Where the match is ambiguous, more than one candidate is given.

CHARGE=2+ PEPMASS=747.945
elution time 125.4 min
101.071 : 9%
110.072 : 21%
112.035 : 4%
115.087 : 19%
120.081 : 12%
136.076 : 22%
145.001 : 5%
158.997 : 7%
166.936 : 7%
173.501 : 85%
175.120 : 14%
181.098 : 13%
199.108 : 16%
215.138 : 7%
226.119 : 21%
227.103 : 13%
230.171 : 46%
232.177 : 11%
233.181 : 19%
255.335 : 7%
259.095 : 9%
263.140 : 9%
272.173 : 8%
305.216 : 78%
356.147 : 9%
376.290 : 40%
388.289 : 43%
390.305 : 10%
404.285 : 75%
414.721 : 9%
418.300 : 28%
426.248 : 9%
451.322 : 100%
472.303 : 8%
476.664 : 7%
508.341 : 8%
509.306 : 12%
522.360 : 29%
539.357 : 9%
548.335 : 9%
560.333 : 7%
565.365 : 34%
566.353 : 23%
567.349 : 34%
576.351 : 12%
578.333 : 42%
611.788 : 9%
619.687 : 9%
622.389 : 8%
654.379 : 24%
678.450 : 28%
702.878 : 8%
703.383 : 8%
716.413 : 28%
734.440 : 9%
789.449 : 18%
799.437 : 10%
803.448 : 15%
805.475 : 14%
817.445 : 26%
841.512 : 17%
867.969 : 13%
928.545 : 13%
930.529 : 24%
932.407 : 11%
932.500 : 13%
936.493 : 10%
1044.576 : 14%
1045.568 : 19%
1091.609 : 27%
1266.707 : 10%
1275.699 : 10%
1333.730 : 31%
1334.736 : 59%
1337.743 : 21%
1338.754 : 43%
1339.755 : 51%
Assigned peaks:
- imm. Y, 136.08
- tag ion, 305.22
- a1, 376.29
- b1, 404.29
- y1, 451.32
- a2, 539.36
- y2-NH3, 548.34
- y2, 565.37
- b2, 567.35
- b3, 654.38
- y3, 678.45
- a4, 789.45
- b4-H2O, 799.44
- b4, 817.45
- y4, 841.51
- y5, 928.55
- b5, 930.53
- b6, 1044.58
- y6, 1091.61
Best hit: [TMTpro]-VYSYLNK[TMTpro] [99%]
Modifications: a TMTpro tag on the N-terminus and a TMTpro tag on K7
Formula: C58[13C]14H113N11[15N]4O18
Monoisotopic mass: 1493.8739 Da
Matched intensity: 37%
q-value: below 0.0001
Protein match: NPC intracellular cholesterol transporter 2 (Npc2, Q9Z0J0)
Residues: 106-112
Organism: Mus musculus
Neutral mass: 1493.875 Da
Residues the ladder does not order: none

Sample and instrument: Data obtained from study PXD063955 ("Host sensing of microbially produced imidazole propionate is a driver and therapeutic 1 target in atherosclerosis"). Sample: Mus musculus. The digestion used trypsin. Instrument and fragmentation method: Orbitrap Fusion, HCD.